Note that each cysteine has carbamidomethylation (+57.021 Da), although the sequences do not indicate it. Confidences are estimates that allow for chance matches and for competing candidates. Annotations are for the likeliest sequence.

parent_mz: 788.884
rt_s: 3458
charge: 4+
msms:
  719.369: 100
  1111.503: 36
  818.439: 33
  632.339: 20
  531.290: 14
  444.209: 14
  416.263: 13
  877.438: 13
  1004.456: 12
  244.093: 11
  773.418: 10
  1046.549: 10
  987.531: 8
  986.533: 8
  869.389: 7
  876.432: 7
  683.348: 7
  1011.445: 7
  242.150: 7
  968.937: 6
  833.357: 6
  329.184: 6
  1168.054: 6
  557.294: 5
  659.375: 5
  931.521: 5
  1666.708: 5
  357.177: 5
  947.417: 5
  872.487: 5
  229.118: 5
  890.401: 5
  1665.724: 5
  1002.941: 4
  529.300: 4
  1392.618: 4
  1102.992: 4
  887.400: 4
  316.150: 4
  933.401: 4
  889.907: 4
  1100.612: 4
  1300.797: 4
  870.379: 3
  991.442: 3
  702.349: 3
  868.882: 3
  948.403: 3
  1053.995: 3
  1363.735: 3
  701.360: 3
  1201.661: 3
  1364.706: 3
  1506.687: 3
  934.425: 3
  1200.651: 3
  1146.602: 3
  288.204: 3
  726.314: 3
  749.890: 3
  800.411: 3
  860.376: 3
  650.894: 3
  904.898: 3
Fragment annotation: 229.118 -> int. DI, 244.093 -> int. QD, 288.204 -> y2, 329.184 -> b3, 357.177 -> int. LQD, 416.263 -> y3, 444.209 -> b4, 529.300 -> a5, 531.290 -> y4, 557.294 -> b5, 632.339 -> y5, 701.360 -> y6-H2O, 702.349 -> y6-NH3, 719.369 -> y6, 818.439 -> y7, 931.521 -> y8, 968.937 -> b18++, 1004.456 -> b19++, 1046.549 -> y9, 1053.995 -> b20++, 1102.992 -> b21-NH3++, 1111.503 -> b21++, 1168.054 -> b22++
Putative peptide: SLQDICIENSAGHHATMAAVDLVSTDQIR
Estimated probability: 99%
Also possible: nothing close
Mods: only the fixed ones
Bond coverage: 13 of 28
Another precursor seems to contribute: LQESEVNSIYTLNVNGQEVVK (3+), giving 242.150 -> b2, 659.375 -> y6, 773.418 -> y7, 872.487 -> y8, 986.533 -> y9

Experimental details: The digest was prepared with trypsin. Precursor fragmentation: HCD.